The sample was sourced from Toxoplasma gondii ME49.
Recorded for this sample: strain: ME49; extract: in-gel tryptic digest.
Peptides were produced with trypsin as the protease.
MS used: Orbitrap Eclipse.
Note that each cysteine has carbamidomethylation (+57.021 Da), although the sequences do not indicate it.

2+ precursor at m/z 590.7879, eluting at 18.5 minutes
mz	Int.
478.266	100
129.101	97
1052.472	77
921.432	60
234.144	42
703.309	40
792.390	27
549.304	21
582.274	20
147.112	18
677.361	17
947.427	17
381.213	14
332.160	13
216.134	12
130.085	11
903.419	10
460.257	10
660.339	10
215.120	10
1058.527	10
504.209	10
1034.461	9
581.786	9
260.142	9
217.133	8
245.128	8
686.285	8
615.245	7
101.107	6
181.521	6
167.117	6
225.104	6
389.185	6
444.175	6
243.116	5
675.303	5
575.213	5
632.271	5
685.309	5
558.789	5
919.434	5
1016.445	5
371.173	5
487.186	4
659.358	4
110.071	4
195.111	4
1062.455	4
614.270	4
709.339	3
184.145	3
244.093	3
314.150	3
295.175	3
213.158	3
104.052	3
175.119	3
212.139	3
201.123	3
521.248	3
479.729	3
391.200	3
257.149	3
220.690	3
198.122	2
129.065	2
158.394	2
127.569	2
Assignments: 147.112 [y1], 234.144 [y2], 381.213 [y3], 478.266 [y4], 549.304 [y5], 677.361 [y6], 792.390 [y7], 921.432 [y8], 1052.472 [y9], 260.142 [b2], 389.185 [b3], 504.209 [b4], 632.271 [b5], 703.309 [b6], 947.427 [b8], 1034.461 [b9], 129.101 [y1-18], 130.085 [y1-17], 216.134 [y2-18], 460.257 [y4-18], 660.339 [y6-17], 903.419 [y8-18], 243.116 [b2-17], 371.173 [b3-18], 487.186 [b4-17], 615.245 [b5-17], 686.285 [b6-17], 1016.445 [b9-18], 101.107 [a1], 919.434 [a8], 581.786 [parent-18^2], 582.274 [parent-17^2], 217.133 [internal PF-28], 244.093 [internal DQ], 245.128 [internal PF], 314.150 [internal PFS-18], 332.160 [internal PFS], 444.175 [internal EDQA], 104.052 [imm M]
Possible identities:
1. KMEDQAPFSK (99%)
Formula: C51H81N13O17S | Calculated monoisotopic mass: 1179.5594 Da | Precursor mass error: +1.6 ppm | Bonds covered: 9 of 9 | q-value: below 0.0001 | Protein match: Myosin F (TGME49_278870, A0A125YRU2) | Residues: 1289-1298